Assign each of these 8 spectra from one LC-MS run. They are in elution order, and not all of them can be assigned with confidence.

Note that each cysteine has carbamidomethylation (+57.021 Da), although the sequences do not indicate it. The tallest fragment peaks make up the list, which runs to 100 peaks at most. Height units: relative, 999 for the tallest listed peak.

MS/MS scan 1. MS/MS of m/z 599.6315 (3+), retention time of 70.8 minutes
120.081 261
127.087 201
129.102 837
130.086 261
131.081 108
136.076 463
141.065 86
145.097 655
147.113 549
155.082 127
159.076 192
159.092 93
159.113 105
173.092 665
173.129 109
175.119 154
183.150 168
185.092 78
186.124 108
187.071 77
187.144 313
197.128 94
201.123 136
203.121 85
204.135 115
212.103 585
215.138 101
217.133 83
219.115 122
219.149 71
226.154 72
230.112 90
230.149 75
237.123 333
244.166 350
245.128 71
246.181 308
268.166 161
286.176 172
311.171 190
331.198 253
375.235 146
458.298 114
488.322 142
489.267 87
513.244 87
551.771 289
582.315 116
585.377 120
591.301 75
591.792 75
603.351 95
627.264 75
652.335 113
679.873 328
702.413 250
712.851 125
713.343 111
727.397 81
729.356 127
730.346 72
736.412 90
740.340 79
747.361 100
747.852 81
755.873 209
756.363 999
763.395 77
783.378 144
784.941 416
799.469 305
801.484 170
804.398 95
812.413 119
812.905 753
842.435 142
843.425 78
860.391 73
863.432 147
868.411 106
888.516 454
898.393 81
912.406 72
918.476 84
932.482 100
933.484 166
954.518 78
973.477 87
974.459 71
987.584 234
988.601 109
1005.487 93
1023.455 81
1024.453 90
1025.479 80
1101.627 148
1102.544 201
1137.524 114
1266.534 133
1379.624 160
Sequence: ATLSQRLEDMYN(deam)QVK
Estimated confidence: low, 60%
Other contenders: ATLSQRLEDMYNQ(deam)VK - low, 40%
Positional isomers that this scan does not fully resolve.
Protein: Apolipoprotein A-I (LOC127362115, A0A8P4GDQ8)
Fragment annotation, assuming the first:
756.36,y12 2+
129.10,y1-H2O
812.91,y13 2+
173.09,b2
145.10,a2
147.11,y1
136.08,immonium Y
246.18,y2
130.09,y1-NH3
286.18,b3
268.17,b3-H2O
863.43,y14 2+
783.38,y6
155.08,b2-H2O
712.85,y11 2+
652.34,y5
747.36,y12-H2O 2+
804.40,y13-NH3 2+
489.27,y4
898.39,y7
747.85,y12-NH3 2+

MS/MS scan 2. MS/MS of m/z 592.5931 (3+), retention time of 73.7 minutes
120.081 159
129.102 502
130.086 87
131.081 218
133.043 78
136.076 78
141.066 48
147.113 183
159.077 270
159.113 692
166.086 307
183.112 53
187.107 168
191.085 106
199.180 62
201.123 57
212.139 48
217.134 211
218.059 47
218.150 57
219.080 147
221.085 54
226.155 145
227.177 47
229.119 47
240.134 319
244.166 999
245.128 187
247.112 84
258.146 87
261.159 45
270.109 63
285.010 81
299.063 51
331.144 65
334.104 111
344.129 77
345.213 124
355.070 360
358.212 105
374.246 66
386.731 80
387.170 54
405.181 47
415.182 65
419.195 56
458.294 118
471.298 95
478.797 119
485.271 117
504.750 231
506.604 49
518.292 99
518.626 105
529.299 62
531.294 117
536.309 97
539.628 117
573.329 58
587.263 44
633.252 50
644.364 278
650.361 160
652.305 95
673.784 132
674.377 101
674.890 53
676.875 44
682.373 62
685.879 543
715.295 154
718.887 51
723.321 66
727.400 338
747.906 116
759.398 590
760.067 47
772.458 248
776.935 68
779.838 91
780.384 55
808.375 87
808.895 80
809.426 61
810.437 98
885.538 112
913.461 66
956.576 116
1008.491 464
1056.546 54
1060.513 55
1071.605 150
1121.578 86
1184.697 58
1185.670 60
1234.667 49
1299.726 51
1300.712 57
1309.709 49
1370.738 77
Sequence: CGLVPVMVEQYDEAK with a calcium ion in place of two protons (+37.947 Da) (unlocalised)
Estimated confidence: low, 40%
Other contenders: other - low, 60%
Fragment annotation:
129.10,y1-H2O
147.11,y1
673.78,y11 2+
808.38,y14 2+
130.09,y1-NH3
136.08,immonium Y
133.04,a1
723.32,y12 2+
331.14,b3
201.12,y2-NH3
218.15,y2
218.06,b2

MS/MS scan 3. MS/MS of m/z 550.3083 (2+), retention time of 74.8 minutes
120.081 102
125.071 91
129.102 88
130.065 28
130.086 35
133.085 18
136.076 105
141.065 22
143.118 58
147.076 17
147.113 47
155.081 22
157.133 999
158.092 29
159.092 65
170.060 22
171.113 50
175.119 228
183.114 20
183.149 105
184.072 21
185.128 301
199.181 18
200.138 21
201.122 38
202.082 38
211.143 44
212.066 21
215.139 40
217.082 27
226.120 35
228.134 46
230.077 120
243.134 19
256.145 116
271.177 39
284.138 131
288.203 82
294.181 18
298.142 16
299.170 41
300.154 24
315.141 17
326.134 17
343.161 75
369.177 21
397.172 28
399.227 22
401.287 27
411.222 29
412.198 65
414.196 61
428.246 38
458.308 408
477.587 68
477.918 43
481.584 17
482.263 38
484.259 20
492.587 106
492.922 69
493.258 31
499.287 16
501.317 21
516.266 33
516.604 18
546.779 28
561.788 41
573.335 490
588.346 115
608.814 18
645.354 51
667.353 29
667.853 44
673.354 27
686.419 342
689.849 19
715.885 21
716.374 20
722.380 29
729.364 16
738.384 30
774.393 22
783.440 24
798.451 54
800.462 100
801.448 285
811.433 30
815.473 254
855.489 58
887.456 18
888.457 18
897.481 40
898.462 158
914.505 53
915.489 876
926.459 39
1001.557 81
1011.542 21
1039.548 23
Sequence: ALNN(deam)LDGLLR
Estimated confidence: moderate, 70%
Other contenders: ALN(deam)NLDGLLR - very low, 25%
Positional isomers that this scan does not fully resolve.
Fragment annotation, assuming the first:
157.13,a2
915.49,y8
573.34,y5
458.31,y4
686.42,y6
185.13,b2
801.45,y7
175.12,y1
898.46,y8-NH3
230.08,int(NN(deam))
288.20,y2
343.16,int(LNN(deam))
414.20,b4
143.12,int(GL-CO)
171.11,int(GL)
228.13,int(LN)
299.17,b3
897.48,y8-H2O
271.18,a3
202.08,int(NN(deam)-CO)
158.09,y1-NH3
397.17,b4-NH3
401.29,y3
783.44,y7-H2O
1011.54,y9-NH3
200.14,int(LN-CO)

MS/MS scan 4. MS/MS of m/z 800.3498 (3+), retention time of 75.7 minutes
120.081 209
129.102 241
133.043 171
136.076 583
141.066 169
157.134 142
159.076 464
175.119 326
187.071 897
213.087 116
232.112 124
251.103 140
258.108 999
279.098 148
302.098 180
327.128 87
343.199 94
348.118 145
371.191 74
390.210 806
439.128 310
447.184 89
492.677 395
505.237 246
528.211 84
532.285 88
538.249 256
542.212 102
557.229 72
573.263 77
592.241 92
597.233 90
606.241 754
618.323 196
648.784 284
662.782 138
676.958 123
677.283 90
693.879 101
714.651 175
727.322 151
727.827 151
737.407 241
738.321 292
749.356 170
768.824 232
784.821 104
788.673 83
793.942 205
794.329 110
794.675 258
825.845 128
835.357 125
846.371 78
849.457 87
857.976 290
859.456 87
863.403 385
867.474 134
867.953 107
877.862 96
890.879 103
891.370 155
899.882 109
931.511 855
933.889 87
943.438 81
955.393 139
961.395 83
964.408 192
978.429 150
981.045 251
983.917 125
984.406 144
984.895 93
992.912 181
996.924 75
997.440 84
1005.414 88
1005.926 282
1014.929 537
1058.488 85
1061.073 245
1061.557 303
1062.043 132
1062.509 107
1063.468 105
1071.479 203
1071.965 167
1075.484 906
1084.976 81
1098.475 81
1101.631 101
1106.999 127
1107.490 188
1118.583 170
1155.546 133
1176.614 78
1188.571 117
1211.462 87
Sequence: GEALTEETDVQLPDNMIDGSAR plus a calcium ion in place of two protons (+37.947 Da), site not determined
Estimated confidence: high, 90%
Other contenders: -
Fragment annotation:
258.11,b3
1075.48,y10
187.07,b2
390.21,y4
1014.93,y18 2+
159.08,a2
863.40,y8
175.12,y1
1005.93,y18-H2O 2+
794.68,prec-NH3 3+
538.25,y10 2+
505.24,y5
1071.48,y19 2+
618.32,y6
964.41,y17 2+
714.65,y19 3+
749.36,y7
891.37,y16-NH3 2+
978.43,y9
955.39,y17-H2O 2+
1107.00,y20 2+
835.36,y15 2+
1188.57,y11
213.09,int(PD)
899.88,y16 2+
890.88,y16-H2O 2+
343.20,a4
1211.46,b11
327.13,int(PDN)
961.40,y9-NH3
1098.48,y20-NH3 2+
846.37,y8-NH3
371.19,b4

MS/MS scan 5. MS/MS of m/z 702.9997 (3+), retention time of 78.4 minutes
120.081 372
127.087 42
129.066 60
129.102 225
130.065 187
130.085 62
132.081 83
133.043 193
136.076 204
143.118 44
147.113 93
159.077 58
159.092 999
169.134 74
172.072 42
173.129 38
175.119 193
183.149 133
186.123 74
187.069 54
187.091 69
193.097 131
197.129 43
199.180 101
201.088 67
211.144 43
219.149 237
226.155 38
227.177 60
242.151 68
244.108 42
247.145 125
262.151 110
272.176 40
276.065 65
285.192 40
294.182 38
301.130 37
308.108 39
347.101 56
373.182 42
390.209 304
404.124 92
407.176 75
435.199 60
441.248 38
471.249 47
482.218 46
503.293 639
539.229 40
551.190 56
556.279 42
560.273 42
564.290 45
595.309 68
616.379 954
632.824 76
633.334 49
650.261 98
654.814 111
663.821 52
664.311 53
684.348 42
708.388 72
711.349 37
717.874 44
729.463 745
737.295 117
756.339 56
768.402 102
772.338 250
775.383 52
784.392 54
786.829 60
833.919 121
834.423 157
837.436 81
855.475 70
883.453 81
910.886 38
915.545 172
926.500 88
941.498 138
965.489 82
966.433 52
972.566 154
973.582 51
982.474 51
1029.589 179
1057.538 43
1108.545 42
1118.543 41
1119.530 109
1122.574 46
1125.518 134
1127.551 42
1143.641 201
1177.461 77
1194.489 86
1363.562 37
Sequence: DRW(ox)SPNPLCQEIICFR
Estimated confidence: moderate, 65%
Other contenders: DRWSP(ox)NPLCQEIICFR - very low, 5%; other - very low, 30%
Positional isomers that this scan does not fully resolve.
Fragment annotation, assuming the first:
159.09,immonium W
120.08,immonium F
772.34,b6
175.12,y1
133.04,immonium C(cam)
1125.52,y8
965.49,y7
837.44,y6
708.39,y5
435.20,b7 2+
982.47,b8
482.22,y3

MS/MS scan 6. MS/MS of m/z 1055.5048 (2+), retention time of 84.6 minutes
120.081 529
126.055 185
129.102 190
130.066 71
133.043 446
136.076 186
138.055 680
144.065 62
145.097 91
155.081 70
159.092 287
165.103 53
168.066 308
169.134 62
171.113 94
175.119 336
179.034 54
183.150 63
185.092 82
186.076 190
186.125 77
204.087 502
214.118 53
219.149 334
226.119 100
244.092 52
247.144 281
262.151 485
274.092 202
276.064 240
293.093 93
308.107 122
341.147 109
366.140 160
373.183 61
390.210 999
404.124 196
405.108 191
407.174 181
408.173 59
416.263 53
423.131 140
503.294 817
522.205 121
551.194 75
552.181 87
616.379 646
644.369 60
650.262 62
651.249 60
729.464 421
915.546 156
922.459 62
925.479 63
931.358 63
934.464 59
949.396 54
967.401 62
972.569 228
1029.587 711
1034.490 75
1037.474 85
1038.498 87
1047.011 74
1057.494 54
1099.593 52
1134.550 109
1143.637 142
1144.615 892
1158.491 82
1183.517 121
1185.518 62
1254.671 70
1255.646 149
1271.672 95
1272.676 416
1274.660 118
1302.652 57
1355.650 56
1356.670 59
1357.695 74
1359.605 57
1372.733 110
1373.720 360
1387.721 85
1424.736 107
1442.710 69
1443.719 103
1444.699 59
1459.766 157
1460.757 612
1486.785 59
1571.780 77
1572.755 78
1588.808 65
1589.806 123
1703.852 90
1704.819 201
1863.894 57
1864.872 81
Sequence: VFCDQSTQN(deam)GGWLLIQSR
Estimated confidence: high, 95%
Other contenders: -
Calculated monoisotopic mass: 2108.9949 Da; Error: +0.1 ppm; Protein: Fibrinogen beta chain (fgb, A0A8C4DSN1)
Fragment annotation:
390.21,y3
1144.62,y10
503.29,y4
1029.59,y9
616.38,y5
1460.76,y13
120.08,immonium F
262.15,y2
133.04,immonium C(cam)
729.46,y6
1272.68,y11
1373.72,y12
175.12,y1
219.15,a2
159.09,immonium W
247.14,b2
276.06,int(CD)
972.57,y8
404.12,int(CDQ)
407.17,b3
915.55,y7
1255.65,y11-NH3
423.13,int(FCD)
1589.81,y14 isotope
308.11,int(FC)
522.21,b4
1443.72,y13-NH3
1703.85,y15
1571.78,y14-NH3
551.19,int(FCDQ)
1047.01,prec-NH3 2+
1254.67,y11-H2O
1588.81,y14
650.26,b5
373.18,y3-NH3
1863.89,y16
244.09,int(DQ)

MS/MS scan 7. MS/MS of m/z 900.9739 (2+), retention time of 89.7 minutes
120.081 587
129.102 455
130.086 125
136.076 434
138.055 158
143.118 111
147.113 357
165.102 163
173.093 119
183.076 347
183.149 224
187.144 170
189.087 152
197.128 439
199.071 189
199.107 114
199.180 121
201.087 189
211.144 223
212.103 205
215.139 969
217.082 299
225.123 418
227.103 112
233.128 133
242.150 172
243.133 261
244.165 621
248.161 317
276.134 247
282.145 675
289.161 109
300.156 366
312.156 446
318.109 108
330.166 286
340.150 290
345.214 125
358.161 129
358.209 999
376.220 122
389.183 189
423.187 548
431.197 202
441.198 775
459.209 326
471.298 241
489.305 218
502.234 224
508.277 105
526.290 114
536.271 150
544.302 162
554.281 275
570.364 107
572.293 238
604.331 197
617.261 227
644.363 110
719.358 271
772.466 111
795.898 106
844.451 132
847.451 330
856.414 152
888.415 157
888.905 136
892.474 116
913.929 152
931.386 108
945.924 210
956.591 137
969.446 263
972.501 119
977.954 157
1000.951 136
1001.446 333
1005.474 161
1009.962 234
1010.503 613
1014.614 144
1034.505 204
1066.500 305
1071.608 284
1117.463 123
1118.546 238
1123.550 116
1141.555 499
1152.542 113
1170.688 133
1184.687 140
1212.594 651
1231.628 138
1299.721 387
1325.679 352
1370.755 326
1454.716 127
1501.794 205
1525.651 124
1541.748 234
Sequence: (ac)-ASVMADIDALKADITPK
Estimated confidence: high, 90%
Other contenders: -
Calculated monoisotopic mass: 1799.9339 Da; Error: -0.4 ppm; Protein: Apolipoprotein A-I (LOC127362115, A0A8P4GDQ8)
Fragment annotation:
282.15,b3-H2O
244.17,y2
129.10,y1-H2O
312.16,int(DIT-H2O)
1299.72,y12
300.16,b3
147.11,y1
183.08,b2-H2O
1370.76,y13
330.17,int(DIT)
1071.61,y10
617.26,b6
502.23,b5
1501.79,y14
431.20,b4
389.18,int(SVMA)
201.09,b2
1184.69,y11
844.45,y16 2+
130.09,y1-NH3
345.21,y3
173.09,a2
644.36,y6

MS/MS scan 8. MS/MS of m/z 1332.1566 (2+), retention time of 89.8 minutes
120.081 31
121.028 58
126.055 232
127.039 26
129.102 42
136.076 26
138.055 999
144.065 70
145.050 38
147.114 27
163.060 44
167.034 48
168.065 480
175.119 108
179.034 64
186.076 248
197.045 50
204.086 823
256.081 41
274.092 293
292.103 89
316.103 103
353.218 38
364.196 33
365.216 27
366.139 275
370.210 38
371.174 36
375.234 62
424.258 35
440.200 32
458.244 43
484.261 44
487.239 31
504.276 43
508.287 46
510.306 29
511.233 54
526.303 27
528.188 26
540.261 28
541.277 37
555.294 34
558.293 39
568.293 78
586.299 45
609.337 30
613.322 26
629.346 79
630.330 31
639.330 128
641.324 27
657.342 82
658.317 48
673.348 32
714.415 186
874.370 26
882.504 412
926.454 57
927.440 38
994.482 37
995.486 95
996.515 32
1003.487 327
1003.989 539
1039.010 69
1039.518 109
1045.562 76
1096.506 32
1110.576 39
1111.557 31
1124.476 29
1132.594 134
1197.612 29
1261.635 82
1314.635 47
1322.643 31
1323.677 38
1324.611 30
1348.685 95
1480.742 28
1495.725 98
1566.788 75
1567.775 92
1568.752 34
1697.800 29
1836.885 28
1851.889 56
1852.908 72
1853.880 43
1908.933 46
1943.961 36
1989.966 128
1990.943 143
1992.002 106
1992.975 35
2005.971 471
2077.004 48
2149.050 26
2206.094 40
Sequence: MGVGLGAAPGPGM(ox)AFAESYPAPIETVR isolated at M+1
Estimated confidence: high, 90%
Other contenders: MGVGLGAAPGP(ox)GMAFAESYPAPIETVR isolated at M+1 - very low, 5%
Positional isomers that this scan does not fully resolve.
Calculated monoisotopic mass: 2661.2931 Da; Protein: Alpha-2-macroglobulin (LOC127362165, A0A8P4G730)
Fragment annotation, assuming the first:
1003.99,y19 2+ isotope
2005.97,y19
882.50,y8
1003.49,y19 2+
714.42,y6
1132.59,y10
639.33,b8-H2O
1039.52,y20 2+ isotope
175.12,y1
1261.64,y11
657.34,b8
629.35,a8
568.29,b7-H2O
1045.56,y9
1039.01,y20 2+
375.23,y3
926.45,y17 2+
1851.89,y17
2077.00,y20
1908.93,y18
586.30,b7
504.28,y4
458.24,b5
994.48,y19-H2O 2+
1322.64,prec-H2O 2+
120.08,immonium F
1697.80,y15
136.08,immonium Y

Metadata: In terms of species, the sample is from Dicentrarchus labrax. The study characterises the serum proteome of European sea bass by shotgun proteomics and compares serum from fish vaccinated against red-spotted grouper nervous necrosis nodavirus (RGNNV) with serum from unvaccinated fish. Serum proteins run briefly into SDS-PAGE, excised as a single band, trypsin digested; peptides separated by reverse-phase nanoLC (Vanquish Neo) and analysed label-free on an Orbitrap Exploris 480. Sample conditions: material: blood serum. Cleavage enzyme: trypsin. MS used: Orbitrap Exploris 480.